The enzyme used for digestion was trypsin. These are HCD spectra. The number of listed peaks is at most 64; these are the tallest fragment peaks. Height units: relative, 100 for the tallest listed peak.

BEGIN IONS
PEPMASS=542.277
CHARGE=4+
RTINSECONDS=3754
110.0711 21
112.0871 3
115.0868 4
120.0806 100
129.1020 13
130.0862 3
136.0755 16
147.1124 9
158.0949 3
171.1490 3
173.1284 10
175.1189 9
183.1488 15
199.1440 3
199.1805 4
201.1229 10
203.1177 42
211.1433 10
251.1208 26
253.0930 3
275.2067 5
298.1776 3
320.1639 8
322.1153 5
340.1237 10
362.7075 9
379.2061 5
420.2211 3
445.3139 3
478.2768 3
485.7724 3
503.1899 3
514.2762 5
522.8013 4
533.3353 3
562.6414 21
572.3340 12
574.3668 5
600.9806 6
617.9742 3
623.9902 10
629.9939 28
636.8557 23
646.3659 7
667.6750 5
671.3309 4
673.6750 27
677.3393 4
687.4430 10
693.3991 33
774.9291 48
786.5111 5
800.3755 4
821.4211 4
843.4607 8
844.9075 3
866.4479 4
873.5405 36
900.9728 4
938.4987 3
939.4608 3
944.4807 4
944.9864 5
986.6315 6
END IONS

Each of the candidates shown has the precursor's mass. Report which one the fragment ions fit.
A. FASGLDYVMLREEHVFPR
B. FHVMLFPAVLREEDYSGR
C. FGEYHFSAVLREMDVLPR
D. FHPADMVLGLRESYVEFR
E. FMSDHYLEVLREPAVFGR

E: FMSDHYLEVLREPAVFGR. Per candidate, the matched b and y ions number 2 for A, 2 for B, 2 for C, 2 for D and 17 for E.

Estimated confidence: almost certain
Fragment assignments: Imm-H = 110.0711 | Imm-R-NH3 = 112.0871 | Imm-F = 120.0806 | Imm-Y = 136.0755 | y1-NH3 = 158.0949 | y1 = 175.1189 | a2 = 251.1208 | int DH = 253.0930 | int SDH-H2O = 322.1153 | int SDH = 340.1237 | y3 = 379.2061 | y4 = 478.2768 | int SDHY = 503.1899 | y9++ = 522.8013 | y14+++ = 562.6414 | y10++ = 572.3340 | y15+++ = 600.9806 | y16+++ = 629.9939 | y11++ = 636.8557 | y6 = 646.3659 | y17+++ = 673.6750 | y12++ = 693.3991 | y13++ = 774.9291 | y14++ = 843.4607 | b14++ = 844.9075 | y15++ = 900.9728 | y16++ = 944.4807 | y16++ 13C = 944.9864